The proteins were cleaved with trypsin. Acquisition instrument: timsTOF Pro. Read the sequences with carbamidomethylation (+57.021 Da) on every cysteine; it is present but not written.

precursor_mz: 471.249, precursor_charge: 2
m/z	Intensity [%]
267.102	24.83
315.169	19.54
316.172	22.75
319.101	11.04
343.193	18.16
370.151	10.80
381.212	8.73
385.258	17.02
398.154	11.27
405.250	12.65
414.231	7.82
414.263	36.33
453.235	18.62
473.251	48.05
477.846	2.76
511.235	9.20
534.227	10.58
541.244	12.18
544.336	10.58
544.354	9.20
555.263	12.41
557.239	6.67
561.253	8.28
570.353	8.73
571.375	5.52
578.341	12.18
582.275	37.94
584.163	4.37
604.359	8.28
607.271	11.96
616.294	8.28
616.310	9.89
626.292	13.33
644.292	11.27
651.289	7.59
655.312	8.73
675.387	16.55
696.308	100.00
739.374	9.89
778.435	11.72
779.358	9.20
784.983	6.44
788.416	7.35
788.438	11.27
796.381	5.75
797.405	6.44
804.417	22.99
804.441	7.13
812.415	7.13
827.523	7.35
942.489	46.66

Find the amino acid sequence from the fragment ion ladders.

From precursor m/z 471.249 and charge 2+, the neutral mass comes to 940.483 Da.

y series read C-terminus first; origin at water plus a proton (19.018):
y 544.354: +525.336 = a stretch that the mass alone does not identify
y 675.387: +131.033 = M
y 804.417: +129.030 = E
The last y ion falls 137.07 short of MH+, which corresponds to H

b series | from N-terminus | start H+ (1.007):
b 398.154: +397.147 = a stretch that the mass alone does not identify
b 511.235: +113.081 = L/I
b 582.275: +71.040 = A
b 696.308: +114.033 = N
Difference between MH+ less water and the last b ion: 227.17 = a gap that could be K + V

From these steps alone: HEMLAN{227.17}. Leu and Ile weigh the same, so both are written L.

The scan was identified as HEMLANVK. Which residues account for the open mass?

The gap of 227.17 is VK, calculated 227.163.
Calculated mass 940.480 Da; observed 940.483 Da.

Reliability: 0.99
Matched peaks: 316.172 internal MLA; 343.193 y3-NH3; 370.151 a3; 398.154 b3; 414.231 y4-NH3; 511.235 b4; 544.354 y5; 582.275 b5; 675.387 y6; 696.308 b6; 804.417 y7